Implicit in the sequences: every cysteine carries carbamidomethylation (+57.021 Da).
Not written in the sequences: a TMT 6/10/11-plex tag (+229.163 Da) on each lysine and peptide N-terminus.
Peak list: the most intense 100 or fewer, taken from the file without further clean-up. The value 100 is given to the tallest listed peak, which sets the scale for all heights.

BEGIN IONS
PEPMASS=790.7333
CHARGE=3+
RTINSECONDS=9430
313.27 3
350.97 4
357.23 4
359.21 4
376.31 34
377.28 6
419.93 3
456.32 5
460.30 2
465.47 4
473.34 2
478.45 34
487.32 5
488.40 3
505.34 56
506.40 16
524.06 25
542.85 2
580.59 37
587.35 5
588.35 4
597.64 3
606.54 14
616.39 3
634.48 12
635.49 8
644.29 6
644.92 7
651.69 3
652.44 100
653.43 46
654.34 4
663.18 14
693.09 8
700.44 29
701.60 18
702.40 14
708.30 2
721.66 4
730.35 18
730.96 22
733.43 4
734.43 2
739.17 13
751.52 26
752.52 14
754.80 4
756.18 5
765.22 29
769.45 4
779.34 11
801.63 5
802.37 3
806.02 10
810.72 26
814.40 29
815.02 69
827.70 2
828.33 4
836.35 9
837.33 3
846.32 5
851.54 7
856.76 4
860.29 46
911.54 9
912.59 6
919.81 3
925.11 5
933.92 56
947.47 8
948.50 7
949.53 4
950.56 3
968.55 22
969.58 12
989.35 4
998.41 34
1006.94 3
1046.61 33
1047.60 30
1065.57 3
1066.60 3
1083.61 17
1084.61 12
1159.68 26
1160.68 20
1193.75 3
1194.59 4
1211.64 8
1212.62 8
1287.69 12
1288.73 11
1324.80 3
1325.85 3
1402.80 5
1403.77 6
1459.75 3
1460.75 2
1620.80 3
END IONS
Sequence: EGGGGISCVLQDGCVFEK
Confidence: 0.99
Other contenders: none found
PTMs: only the fixed ones
Formula: C95[13C]8H166N24[15N]2O33S2
Monoisotopic mass: 2369.1761 Da
Cleavages seen: 13 of 17
Protein's organism: Homo sapiens
What each peak is:
y1 376.31
y1 iso1 377.28
b3 473.34
y2-H2O 487.32
y2 505.34
y2 iso1 506.40
b9++ 524.06
b10++ 580.59
b5 587.35
y8++ 606.54
y3-H2O 634.48
y3 652.44
y3 iso1 653.43
y9++ 663.18
b12-H2O++ 693.09
b6 700.44
b13++ 730.35
y4 751.52
y4 iso1 752.52
b7-H2O 769.45
b14++ 810.72
y12++ 836.35
b15++ 860.29
y5 911.54
y5 iso1 912.59
b16++ 933.92
b8 947.47
y6 968.55
y6 iso1 969.58
b17++ 998.41
b9 1046.61
y7-H2O 1065.57
y7 1083.61
y7 iso1 1084.61
b10 1159.68
b10 iso1 1160.68
y8-NH3 1194.59
y8 1211.64
b11 1287.69
b11 iso1 1288.73
y9 1324.80
y9 iso1 1325.85
b12 1402.80
b13 1459.75
b13 iso1 1460.75

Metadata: Sample source (organism): Homo sapiens. Digestion of the proteins employed trypsin. MS/MS on Orbitrap Fusion Lumos, fragmentation by CID. Low-resolution MS/MS; allow 0.5 m/z on fragment masses.